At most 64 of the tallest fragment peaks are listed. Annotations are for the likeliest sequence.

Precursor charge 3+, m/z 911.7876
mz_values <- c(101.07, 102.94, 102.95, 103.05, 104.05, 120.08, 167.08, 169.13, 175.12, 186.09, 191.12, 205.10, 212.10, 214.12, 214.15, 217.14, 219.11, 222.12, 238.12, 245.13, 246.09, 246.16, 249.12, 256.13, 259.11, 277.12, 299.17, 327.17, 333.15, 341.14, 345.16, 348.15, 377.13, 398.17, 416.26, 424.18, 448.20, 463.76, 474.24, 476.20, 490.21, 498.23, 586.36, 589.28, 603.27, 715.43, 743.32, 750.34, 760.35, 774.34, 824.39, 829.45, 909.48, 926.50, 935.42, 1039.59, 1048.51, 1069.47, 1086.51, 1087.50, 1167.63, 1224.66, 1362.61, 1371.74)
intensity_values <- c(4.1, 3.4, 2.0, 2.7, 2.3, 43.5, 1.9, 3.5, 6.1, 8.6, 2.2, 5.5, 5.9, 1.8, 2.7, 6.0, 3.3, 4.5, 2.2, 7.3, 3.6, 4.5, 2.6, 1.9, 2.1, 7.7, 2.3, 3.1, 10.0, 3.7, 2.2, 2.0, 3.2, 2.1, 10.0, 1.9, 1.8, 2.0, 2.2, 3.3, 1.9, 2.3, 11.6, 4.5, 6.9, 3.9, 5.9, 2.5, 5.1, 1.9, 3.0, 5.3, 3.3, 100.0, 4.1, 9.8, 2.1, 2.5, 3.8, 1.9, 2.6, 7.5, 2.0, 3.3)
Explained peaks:
| m/z | ion |
|---|---|
| 175.12 | y1 +R |
| 246.16 | y2 +A |
| 416.26 | y4 +GL |
| 586.36 | y6 +GI |
| 829.45 | y8 +NE |
| 926.50 | y9 +P |
| 463.76 | y9^2 |
| 1039.59 | y10 +I |
| 1167.63 | y11 +Q |
| 1224.66 | y12 +G |
| 1371.74 | y13 +F |
| 245.13 | b2 +IM |
| 490.21 | b4 +MN |
| 589.28 | b5 +V |
| 760.35 | b7 +GN |
| 1086.51 | b11 |
| 1362.61 | b13 +FE |
| 909.48 | y9-17 |
| 743.32 | b7-17 |
| 1069.47 | b11-17 |
| 217.14 | a2 |
| 186.09 | internal GQ |
| 191.12 | internal AF-28 |
| 205.10 | internal FG |
| 212.10 | internal NP |
| 214.12 | internal NV |
| 219.11 | internal AF |
| 238.12 | internal PSA-18 |
| 246.09 | internal MN |
| 249.12 | internal FE-28 |
| 256.13 | internal PSA |
| 259.11 | internal FE-18 |
| 277.12 | internal FE |
| 299.17 | internal GQI |
| 327.17 | internal PSAA |
| 333.15 | internal FGQ |
| 341.14 | internal PNE |
| 345.16 | internal MNV |
| 348.15 | internal AFE |
| 377.13 | internal MMN |
| 398.17 | internal PNEG |
| 424.18 | internal FEF |
| 474.24 | internal PSAAF |
| 476.20 | internal MMNV |
| 603.27 | internal PSAAFE |
| 101.07 | immonium Q |
| 104.05 | immonium M |
| 120.08 | immonium F |
Proposed peptide: IMMNVGNPSAAFEFGQIPNEGIGLAR (99%)
Mass error: -0.2 ppm; Explained intensity: 89%; Stretches of unproven order: I1-M2, M3-N4, G6-N7, P8-A11, F12-E13, N19-E20, G21-I22, G23-L24

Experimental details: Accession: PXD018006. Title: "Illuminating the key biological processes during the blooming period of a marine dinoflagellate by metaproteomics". Taxon: Prorocentrum donghaiense. The sample: material: cells (field phytoplankton); setting: coastal sea, dinoflagellate bloom area; extract: tryptic peptides, high-pH reversed-phase fraction. The peptides come from proteins digested with trypsin. Data were collected with HCD fragmentation on Q Exactive HF.